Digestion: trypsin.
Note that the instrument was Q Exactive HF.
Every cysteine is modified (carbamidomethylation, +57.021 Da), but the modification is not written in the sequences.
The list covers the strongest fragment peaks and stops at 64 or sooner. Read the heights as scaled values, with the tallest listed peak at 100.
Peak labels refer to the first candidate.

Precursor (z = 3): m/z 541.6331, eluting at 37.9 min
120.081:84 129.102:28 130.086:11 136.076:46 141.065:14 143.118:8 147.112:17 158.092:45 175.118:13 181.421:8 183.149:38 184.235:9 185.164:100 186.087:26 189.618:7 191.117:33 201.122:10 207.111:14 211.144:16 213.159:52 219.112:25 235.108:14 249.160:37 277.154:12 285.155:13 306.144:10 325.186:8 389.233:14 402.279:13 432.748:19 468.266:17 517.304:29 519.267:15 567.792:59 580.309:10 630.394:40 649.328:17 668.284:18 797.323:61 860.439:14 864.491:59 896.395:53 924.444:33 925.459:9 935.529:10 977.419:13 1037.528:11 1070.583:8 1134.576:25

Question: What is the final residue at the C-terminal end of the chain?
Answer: Lysine (K).

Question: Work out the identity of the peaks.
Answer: y1-H2O at 129.10, y1-NH3 at 130.09, immonium Y at 136.08, y1 at 147.11, a2 at 185.16, b2 at 213.16, PLN internal at 325.19, y9(2+) at 519.27, y10(2+) at 567.79, y5 at 580.31, y11(2+) at 649.33, y8 at 924.44, y9 at 1037.53, y10-CH4SO at 1070.58, y10 at 1134.58

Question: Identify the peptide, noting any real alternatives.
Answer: VILYPLNTESAM[+15.9949]KK
How sure: near certain
Probable second peptide in the scan: FASFIDKVR [z=2] - y1 at 175.12, b2 at 219.11, b3 at 306.14, y3 at 402.28, y5 at 630.39, y7 at 864.49, y8 at 935.53